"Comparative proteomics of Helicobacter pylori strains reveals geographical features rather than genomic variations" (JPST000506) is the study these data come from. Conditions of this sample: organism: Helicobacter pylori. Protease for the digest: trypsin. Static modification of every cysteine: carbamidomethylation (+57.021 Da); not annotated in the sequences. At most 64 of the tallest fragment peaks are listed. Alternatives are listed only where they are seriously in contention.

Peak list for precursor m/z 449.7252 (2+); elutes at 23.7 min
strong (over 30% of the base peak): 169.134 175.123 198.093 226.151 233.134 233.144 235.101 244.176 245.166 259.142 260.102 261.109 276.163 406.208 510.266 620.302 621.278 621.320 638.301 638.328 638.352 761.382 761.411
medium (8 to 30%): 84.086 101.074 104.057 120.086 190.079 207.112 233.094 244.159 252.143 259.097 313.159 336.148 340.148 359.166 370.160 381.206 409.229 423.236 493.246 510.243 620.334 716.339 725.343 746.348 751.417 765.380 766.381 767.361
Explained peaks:
276.163: y2
423.236: y3
510.266: y4
638.328: y5
751.417: y6
259.142: y2-17
406.208: y3-17
493.246: y4-17
233.134: a2
Proposed sequence: M(ox)IQSFTR, probability 99%
Modifications: oxidation on M1
Theoretical neutral mass: 897.4378 Da
Explained intensity: 25%
Cleavages seen: 5 of 6
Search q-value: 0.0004
Observed mass: 897.436 Da